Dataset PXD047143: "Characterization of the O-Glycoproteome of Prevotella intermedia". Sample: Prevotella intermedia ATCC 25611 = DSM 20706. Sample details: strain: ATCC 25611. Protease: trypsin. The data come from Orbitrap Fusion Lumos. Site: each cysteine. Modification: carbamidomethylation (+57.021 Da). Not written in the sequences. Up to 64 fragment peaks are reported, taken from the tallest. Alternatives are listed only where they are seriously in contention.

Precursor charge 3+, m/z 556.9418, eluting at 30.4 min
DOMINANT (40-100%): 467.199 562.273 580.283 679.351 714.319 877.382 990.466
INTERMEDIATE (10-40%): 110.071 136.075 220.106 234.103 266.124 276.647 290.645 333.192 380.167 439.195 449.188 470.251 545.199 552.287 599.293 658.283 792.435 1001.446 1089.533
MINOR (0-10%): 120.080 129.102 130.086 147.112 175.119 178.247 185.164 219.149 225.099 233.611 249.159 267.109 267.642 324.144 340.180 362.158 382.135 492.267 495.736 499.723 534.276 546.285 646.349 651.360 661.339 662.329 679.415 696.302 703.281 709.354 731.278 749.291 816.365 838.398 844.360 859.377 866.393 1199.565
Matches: {"HQNSIVLYDEHWK": "almost certain"}
Chemical formula: C76H109N21O22 | Explained intensity: 80% | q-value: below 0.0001 | Measured neutral mass: 1667.804 Da
Annotated peaks:
110.071 immonium H
129.102 y1-18
130.086 y1-17
136.075 immonium Y
147.112 y1
225.099 b4-18^2+
234.103 b4^2+
266.124 b2
267.109 internal EH
290.645 b5^2+
324.144 internal HW
333.192 y2
340.180 b6^2+
362.158 b3-18
380.167 b3
382.135 internal DEH
439.195 y6^2+
449.188 b4-18
467.199 b4
470.251 y3
495.736 y7^2+
545.199 internal YDEH
552.287 a5
562.273 b5-18
580.283 b5
599.293 y4
651.360 a6
661.339 b6-18
662.329 b6-17
679.351 b6
696.302 y5-18
714.319 y5
792.435 b7
859.377 y6-18
877.382 y6
990.466 y7
1089.533 y8
1199.565 b10